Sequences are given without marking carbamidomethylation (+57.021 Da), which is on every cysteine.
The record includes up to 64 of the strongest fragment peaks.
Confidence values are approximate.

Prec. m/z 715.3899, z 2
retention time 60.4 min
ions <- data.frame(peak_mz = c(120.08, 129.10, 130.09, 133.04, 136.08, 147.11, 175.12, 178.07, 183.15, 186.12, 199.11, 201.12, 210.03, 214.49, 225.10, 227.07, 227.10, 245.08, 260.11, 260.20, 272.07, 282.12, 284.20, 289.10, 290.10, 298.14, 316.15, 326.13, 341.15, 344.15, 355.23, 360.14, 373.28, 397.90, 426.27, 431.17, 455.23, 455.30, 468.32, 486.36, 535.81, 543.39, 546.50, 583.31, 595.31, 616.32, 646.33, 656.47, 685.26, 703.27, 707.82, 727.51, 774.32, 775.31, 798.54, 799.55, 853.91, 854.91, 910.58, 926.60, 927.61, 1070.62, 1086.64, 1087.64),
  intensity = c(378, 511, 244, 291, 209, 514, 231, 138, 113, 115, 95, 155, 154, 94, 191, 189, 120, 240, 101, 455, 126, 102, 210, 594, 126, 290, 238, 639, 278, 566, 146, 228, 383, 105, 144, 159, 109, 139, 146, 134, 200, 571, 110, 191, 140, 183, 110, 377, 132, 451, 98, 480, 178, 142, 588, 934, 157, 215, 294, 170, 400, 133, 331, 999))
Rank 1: [Formyl]-ESVCQAALGLILK
Assignment confidence: 0.80
Not ruled out: ES[Formyl]VCQAALGLILK (0.10)
Protein match: Methylcrotonoyl-CoA carboxylase subunit alpha, mitochondrial (Mccc1, Q99MR8) | Residues: 502-514 | Measured neutral mass: 1428.765 Da
Fragment ions (top candidate):
- y1, 147.11
- y2, 260.20
- y3, 373.28
- y4, 486.36
- y5, 543.39
- y6, 656.47
- y7, 727.51
- y8, 798.54
- y9, 926.60
- y10, 1086.64
- b2, 245.08
- b3, 344.15
- b6, 703.27
- b7, 774.32
- y1-H2O, 129.10
- y1-NH3, 130.09
- b2-H2O, 227.07
- b3-H2O, 326.13
- b6-H2O, 685.26
- a3, 316.15
- int. VC, 260.11
- int. LGL, 284.20
- int. CQ, 289.10
- int. ALGL, 355.23
- int. CQA, 360.14
- int. CQAA, 431.17
- immonium C(cam), 133.04

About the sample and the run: The biological source of the sample is Mus musculus. Sample details: material: keratinocytes; genotype: Cre-inducible TurboID-MAP3K1 transgenic. The peptides result from digestion with trypsin. Recorded with HCD fragmentation (instrument: Orbitrap Eclipse).